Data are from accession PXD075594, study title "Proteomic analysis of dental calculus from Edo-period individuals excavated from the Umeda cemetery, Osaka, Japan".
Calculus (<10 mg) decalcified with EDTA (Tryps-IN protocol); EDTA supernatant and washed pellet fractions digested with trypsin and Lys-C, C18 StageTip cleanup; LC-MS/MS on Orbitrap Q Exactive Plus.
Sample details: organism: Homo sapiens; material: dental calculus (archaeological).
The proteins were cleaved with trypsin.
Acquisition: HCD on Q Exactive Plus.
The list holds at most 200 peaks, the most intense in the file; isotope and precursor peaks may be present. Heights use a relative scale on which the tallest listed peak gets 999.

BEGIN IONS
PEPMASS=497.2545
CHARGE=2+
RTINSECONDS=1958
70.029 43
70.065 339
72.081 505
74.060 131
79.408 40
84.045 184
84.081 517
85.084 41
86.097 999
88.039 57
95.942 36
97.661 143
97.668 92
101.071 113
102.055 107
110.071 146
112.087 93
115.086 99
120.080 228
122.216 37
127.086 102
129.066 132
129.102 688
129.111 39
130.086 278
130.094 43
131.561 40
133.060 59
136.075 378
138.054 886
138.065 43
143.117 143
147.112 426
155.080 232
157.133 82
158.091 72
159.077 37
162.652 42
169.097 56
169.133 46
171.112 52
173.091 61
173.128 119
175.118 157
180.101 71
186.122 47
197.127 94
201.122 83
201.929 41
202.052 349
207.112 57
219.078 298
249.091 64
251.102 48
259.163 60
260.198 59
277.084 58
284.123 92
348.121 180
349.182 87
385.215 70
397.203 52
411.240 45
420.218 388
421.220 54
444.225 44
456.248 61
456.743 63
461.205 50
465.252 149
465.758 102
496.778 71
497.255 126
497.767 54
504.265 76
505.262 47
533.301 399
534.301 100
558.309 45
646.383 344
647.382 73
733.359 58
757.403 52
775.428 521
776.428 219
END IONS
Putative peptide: AM[Oxidation]ELISASR (40%) or AM[Oxidation]ELIASSR (40%) or something else (20%)
More than one sequence is compatible with the scan.
Measured neutral mass: 992.494 Da
Peaks accounted for under the best match:
ion	m/z
imm. E-H2O	84.045
imm. L/I	86.097
imm. E	102.055
imm. R-NH3	112.087
imm. R	129.111
b2-CH4SO	155.080
y1-NH3	158.091
y1	175.118
b2	219.078
b3-CH4SO	284.123
b3	348.121
b4-CH4SO	397.203
y4	420.218
y4 iso1	421.220
b4	461.205
parent-CH4SO++	465.252
parent++	497.255
y5	533.301
y5 iso1	534.301
y6	646.383
y6 iso1	647.382
y7	775.428
y7 iso1	776.428